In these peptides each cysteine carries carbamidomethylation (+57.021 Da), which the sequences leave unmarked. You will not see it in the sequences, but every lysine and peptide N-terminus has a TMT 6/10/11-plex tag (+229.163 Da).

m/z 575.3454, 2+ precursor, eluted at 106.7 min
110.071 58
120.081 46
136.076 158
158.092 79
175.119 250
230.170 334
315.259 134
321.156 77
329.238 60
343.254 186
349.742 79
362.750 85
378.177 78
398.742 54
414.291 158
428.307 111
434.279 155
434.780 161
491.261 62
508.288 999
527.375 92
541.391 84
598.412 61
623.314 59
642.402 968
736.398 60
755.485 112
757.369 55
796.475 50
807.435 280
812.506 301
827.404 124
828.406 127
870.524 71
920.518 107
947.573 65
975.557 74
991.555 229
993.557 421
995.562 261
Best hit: IAIDLGYR (confidence 99%)
PTMs: only the fixed ones
Calculated mass: 1148.6756 Da
Intensity explained: 63%
Bond coverage: 7 of 7
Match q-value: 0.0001
Protein match: NADP-dependent oxidoreductase domain-containing protein (AKR1B1, A0ABI7WVV1)
Protein positions: 34-41
Protein's organism: Felis catus
Measured neutral mass: 1148.676 Da
Stretches of unproven order: none
Assigned peaks: 175.119 [y1], 508.288 [y4], 623.314 [y5], 736.398 [y6], 807.435 [y7], 343.254 [b1], 414.291 [b2], 527.375 [b3], 642.402 [b4], 755.485 [b5], 812.506 [b6], 158.092 [y1-NH3], 321.156 [y2-NH3], 378.177 [y3-NH3], 491.261 [y4-NH3], 315.259 [a1], 136.076 [immonium Y], 230.170 [tag ion]

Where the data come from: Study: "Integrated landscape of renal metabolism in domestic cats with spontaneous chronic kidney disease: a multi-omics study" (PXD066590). The biological source of the sample is Felis catus. Experimental condition: material: kidney medulla. Enzyme: trypsin. Analysis was carried out on Orbitrap Fusion Lumos.